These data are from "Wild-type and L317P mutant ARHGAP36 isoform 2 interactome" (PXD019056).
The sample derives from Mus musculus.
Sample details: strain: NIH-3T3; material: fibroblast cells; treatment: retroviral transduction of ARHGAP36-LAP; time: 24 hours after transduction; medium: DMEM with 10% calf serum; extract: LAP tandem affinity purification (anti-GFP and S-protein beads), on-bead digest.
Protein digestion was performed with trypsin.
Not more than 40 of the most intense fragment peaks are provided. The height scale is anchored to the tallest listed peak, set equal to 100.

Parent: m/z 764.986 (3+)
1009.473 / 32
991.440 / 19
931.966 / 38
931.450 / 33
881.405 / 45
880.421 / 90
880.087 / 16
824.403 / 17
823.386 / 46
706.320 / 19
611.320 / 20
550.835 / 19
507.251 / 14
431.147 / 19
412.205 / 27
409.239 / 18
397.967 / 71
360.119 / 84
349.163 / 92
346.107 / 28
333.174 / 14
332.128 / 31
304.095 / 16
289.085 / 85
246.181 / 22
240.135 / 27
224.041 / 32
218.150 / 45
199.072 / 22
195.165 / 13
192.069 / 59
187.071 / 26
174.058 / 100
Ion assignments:
y2: 246.18
y3: 409.24
y5: 611.32
y7++: 412.21
y8: 880.42
y9: 1009.47
b1: 174.06
b2: 289.09
b3: 346.11
y9-H2O: 991.44
Candidates, best first:
  (ac)-MDGEEKTYGGC(pam)EGPDAMYVK (prob. 0.90)
Modified residues: acetylation on the N-terminus and propionamide on C11 | Cleavages seen: 9 of 19 | Order taken from the database: E4-C11, P14-D15, A16-M17, V19-K20